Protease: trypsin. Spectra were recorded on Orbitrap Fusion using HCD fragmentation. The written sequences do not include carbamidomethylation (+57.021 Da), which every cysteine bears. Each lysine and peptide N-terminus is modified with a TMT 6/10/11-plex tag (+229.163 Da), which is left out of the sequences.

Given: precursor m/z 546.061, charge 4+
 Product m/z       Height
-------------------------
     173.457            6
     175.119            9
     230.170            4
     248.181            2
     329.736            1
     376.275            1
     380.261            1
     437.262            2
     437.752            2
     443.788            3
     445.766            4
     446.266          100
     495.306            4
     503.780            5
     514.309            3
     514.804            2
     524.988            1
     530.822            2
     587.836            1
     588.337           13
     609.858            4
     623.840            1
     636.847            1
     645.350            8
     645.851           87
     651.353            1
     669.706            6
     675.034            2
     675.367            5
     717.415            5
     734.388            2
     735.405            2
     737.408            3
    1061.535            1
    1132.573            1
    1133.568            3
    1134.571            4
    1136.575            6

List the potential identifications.
AKTTEADDPFKDR, almost certain, 99%

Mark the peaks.
175.119 y1, 446.266 y5^2, 503.780 y6^2, 329.736 b2^2, 380.261 b3^2, 495.306 b5^2, 530.822 b6^2, 588.337 b7^2, 645.851 b8^2, 669.706 b12^3, 437.262 y5-H2O^2, 437.752 y5-NH3^2, 636.847 b8-H2O^2, 717.415 DPFK internal, 230.170 intact tag

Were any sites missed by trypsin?
The sequence shows 2: after K2 and K11.

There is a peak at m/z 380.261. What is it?
m/z 380.261 = b3^2; the first 3 residues (AKT), charge 2+.

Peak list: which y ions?
y1, y5 and y6.

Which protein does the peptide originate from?
SPARC-related modular calcium-binding protein 1 (SMOC1, Q9H4F8), residues 298 to 310.